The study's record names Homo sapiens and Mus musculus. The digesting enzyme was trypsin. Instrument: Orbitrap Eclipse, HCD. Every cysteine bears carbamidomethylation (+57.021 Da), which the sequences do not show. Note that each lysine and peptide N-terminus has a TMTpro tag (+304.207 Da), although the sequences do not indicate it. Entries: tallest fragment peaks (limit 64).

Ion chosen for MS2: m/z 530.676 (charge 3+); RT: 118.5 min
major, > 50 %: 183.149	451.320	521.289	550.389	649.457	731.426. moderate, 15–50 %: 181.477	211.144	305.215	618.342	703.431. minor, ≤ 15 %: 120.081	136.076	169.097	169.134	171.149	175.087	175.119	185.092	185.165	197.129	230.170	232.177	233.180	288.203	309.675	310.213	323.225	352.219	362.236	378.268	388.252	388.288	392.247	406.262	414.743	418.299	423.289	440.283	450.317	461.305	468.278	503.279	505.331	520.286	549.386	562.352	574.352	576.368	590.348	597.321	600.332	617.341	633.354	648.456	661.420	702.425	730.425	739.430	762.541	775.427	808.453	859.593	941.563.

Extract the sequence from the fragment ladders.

A neutral mass of 1589.006 Da follows from the precursor at m/z 530.676 with charge 3+.

Here is the y series, read from the C-terminus and starting from water plus a proton (19.018):
y1 451.320: +432.302 = K(+304.21)
y2 550.389: +99.069 = V
y3 649.457: +99.068 = V
y4 762.541: +113.084 = L/I
y5 859.593: +97.052 = P
Last y ion to MH+: 730.42 = a gap that this step does not resolve

The b ions, taken from the N-terminus, build up from a proton (1.007):
b1 406.262: +405.255 = T with the terminal +304.21
b2 521.289: +115.027 = D
b3 618.342: +97.053 = P
b4 731.426: +113.084 = L/I
b6 941.563: +210.137 = a gap (could be L/I + P, in either order)
From the last b ion to the whole peptide (MH+ - H2O): 630.44 = a gap that this step does not resolve

So the match is TDPIPIVVK, and its mass works out to 1589.005 Da. Note that the steps do not separate L from I.

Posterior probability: 0.99
Peak identities: 183.149: int PI-CO | 211.144: int PI | 305.215: cleaved tag | 310.213: int PIV | 378.268: a(1) | 406.262: b(1) | 451.320: y(1) | 503.279: b(2)-H2O | 521.289: b(2) | 550.389: y(2) | 590.348: a(3) | 600.332: b(3)-H2O | 618.342: b(3) | 649.457: y(3) | 703.431: a(4) | 731.426: b(4) | 762.541: y(4) | 859.593: y(5) | 941.563: b(6)